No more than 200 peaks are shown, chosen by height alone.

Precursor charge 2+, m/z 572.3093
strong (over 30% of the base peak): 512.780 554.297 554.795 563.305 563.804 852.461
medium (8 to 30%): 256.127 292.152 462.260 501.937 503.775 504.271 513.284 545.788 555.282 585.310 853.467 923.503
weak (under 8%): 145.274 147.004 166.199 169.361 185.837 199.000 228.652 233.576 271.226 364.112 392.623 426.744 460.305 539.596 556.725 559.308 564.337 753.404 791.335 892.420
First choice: QRTQAPAVATT 0.99
Calculated mass: 1142.6044 Da | Precursor error: -0.3 ppm | From protein: Small ribosomal subunit protein uS5 (RPS2, P15880) | Position in protein: 283-293 | Protein's organism: Homo sapiens | Measured neutral mass: 1142.604 Da | Residues whose order the peaks leave open: Q1-A5
What each peak is: y3 292.15 | b8²⁺ 426.74 | y5 462.26 | b10-H2O²⁺ 503.78 | b10²⁺ 512.78 | b10²⁺+i 513.28 | y6 559.31 | precursor-H2O²⁺ 563.31 | precursor-H2O²⁺+i 563.80 | b5 585.31 | b7 753.40 | b8 852.46 | b8+i 853.47 | b9 923.50

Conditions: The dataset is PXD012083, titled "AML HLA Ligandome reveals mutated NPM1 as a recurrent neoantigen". Species sampled: Homo sapiens. Conditions of this sample: material: peripheral blood mononuclear cells; clinical group: acute myeloid leukemia; extract: HLA-bound peptides (immunoprecipitation). Protease digestion: not performed. Fragmentation = CID.